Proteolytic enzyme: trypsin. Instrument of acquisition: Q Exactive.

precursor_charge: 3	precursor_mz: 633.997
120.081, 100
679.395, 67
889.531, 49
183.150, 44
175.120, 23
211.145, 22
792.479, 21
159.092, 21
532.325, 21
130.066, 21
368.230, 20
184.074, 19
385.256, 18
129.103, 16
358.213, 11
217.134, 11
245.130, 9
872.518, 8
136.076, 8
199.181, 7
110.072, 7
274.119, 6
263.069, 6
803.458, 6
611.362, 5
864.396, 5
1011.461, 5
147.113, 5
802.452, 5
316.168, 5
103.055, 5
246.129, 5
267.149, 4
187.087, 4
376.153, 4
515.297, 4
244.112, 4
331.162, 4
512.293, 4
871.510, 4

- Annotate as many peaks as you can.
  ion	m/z
y1	175.120
y3	385.256
y4	532.325
y5	679.395
y6	792.479
y7	889.531
b3	331.162
b7	864.396
b8	1011.461
y3-NH3	368.230
y4-NH3	515.297
internal PI-CO	183.150
internal PI	211.145
internal FP-CO	217.134
internal FP	245.130
internal DM[Oxidation]	263.069
internal SW	274.119
internal FPI	358.213
internal DM[Oxidation]I	376.153
imm(F)	120.081
imm(W)	159.092

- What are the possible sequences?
  SKDM[Oxidation]ISWFPIFFPLR, 98%

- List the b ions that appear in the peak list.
  b3, b7 and b8.

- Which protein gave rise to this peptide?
  Protein arginine N-methyltransferase (pp-2, V5INM3), residues 724 to 738.

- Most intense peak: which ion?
  The ion imm(F) accounts for m/z 120.081: the immonium ion of phenylalanine.